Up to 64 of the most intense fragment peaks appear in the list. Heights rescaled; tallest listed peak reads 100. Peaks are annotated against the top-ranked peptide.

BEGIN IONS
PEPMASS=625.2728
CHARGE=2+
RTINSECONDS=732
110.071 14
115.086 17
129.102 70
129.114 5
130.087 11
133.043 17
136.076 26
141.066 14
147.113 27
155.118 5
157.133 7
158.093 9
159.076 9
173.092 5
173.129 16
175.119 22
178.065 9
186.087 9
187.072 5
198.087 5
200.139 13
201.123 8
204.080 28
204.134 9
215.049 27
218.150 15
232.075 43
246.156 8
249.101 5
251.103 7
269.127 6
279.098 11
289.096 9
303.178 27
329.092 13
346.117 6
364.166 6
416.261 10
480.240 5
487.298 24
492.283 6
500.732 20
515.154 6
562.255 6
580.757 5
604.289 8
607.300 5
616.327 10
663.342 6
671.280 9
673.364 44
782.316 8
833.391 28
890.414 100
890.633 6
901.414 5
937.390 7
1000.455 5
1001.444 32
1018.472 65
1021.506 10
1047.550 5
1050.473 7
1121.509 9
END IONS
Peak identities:
- y1, 175.119
- y2, 246.156
- y3, 303.178
- y4, 416.261
- y5, 487.298
- y7, 673.364
- y8, 833.391
- y9, 890.414
- y10, 1018.472
- b2, 232.075
- y1-NH3, 158.093
- y10-H2O, 1000.455
- y10-NH3, 1001.444
- y10-H2O++, 500.732
- a2, 204.080
- int(GE-CO), 159.076
- int(QG), 186.087
- int(GE), 187.072
- int(C(cam)Q), 289.096
- int(C(cam)QG), 346.117
- imm(R), 129.114
- imm(C(cam)), 133.043
Top candidate: AC(cam)QGC(cam)GEALGAR 0.99
Formula: C47H80N18O18S2 | Calculated mass: 1248.5339 Da | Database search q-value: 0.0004 | Measured neutral mass: 1248.531 Da | Residues whose order the peaks leave open: A1-C2, G6-E7

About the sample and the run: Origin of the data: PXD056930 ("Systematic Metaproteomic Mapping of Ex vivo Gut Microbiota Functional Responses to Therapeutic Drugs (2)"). The peptides come from proteins digested with trypsin. These are HCD spectra acquired on Orbitrap Exploris 480.